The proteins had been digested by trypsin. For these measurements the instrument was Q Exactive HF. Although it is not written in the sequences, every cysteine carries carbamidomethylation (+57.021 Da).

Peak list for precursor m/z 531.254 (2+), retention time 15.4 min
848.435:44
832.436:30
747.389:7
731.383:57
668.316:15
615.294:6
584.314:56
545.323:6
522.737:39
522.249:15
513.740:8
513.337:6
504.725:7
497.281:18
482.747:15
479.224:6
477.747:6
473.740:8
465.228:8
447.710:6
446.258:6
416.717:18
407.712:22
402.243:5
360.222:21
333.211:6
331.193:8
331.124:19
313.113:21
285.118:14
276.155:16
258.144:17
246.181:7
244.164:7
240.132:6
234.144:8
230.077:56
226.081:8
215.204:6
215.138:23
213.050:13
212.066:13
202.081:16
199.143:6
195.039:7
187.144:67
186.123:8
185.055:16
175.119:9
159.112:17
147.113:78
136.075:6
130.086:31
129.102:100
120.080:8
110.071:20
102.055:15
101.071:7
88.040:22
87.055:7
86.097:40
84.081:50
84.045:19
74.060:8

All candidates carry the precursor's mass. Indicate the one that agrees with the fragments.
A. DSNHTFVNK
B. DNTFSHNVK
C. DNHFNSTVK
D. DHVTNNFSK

Best fit: B
A count of matched b and y ions gives 3 for A, 11 for B, 6 for C and 3 for D.

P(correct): 99%
Annotation:
m/z 129.102: y1-H2O
m/z 147.113: y1
m/z 731.383: y6
m/z 584.314: y5
m/z 230.077: b2
m/z 84.081: immonium K-NH3
m/z 522.737: precursor-NH3 2+
m/z 130.086: y1-NH3
m/z 832.436: y7
m/z 88.040: a1
m/z 407.712: y7-H2O 2+
m/z 313.113: b3-H2O
m/z 360.222: y3
m/z 110.071: immonium H
m/z 331.124: b3
m/z 416.717: y7 2+
m/z 497.281: y4
m/z 202.081: a2
m/z 522.249: precursor-H2O 2+
m/z 212.066: b2-H2O
m/z 213.050: b2-NH3
m/z 473.740: y8 2+
m/z 465.228: y8-NH3 2+
m/z 74.060: immonium T
m/z 120.080: immonium F
m/z 246.181: y2
m/z 87.055: immonium N